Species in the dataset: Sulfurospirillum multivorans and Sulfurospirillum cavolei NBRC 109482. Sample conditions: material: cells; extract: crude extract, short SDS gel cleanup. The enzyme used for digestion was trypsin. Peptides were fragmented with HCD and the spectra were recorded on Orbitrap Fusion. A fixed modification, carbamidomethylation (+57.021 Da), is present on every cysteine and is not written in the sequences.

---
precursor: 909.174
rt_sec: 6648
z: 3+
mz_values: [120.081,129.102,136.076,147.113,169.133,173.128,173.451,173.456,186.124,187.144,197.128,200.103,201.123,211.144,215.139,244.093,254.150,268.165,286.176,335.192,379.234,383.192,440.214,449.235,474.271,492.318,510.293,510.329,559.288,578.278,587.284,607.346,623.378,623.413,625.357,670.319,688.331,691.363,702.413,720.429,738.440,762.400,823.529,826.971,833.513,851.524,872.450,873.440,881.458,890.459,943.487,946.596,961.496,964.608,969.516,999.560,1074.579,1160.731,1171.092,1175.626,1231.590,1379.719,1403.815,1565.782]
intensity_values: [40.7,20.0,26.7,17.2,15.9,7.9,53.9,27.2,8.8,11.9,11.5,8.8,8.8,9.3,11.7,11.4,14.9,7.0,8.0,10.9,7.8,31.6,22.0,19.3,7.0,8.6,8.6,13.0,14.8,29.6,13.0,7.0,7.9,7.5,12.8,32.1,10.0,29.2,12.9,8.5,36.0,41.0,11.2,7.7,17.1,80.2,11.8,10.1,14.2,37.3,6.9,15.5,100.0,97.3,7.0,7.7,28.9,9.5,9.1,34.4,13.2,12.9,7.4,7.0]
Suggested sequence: IPLSVLDLIPVGEGFTIAQAIENSTK - 99%
Modifications: none
Calculated monoisotopic mass: 2724.4949 Da
Explained intensity: 79%
Bonds covered: 19 of 25
Organism: Sulfurospirillum multivorans
Precursor neutral mass: 2724.500 Da
Order taken from the database: I1-P2, L3-V5, P10-V11, G12-E13, S24-T25
Ions assigned: 120.081 immonium F, 129.102 y1-18, 147.113 y1, 169.133 int PV-28, 173.128 int LS-28, 187.144 int TI-28, 197.128 int PV, 200.103 int AQ, 201.123 int LS, 211.144 b2, 215.139 int TI, 244.093 int EN, 254.150 int PVG, 268.165 int TIA-18, 286.176 int TIA, 335.192 y3, 383.192 int PVGE, 440.214 int PVGEG, 449.235 y4, 492.318 b5-18, 510.329 b5, 578.278 y5, 587.284 int PVGEGF, 623.413 b6, 625.357 int PLSVLD, 691.363 y6, 720.429 b7-18, 738.440 b7, 762.400 y7, 823.529 a8, 833.513 b8-18, 851.524 b8, 872.450 y8-18, 873.440 y8-17, 881.458 y17^2+, 890.459 y8, 943.487 y9-18, 946.596 b9-18, 961.496 y9, 964.608 b9, 1074.579 y10, 1160.731 b11, 1175.626 y11, 1379.719 y13, 1403.815 b14, 1565.782 y15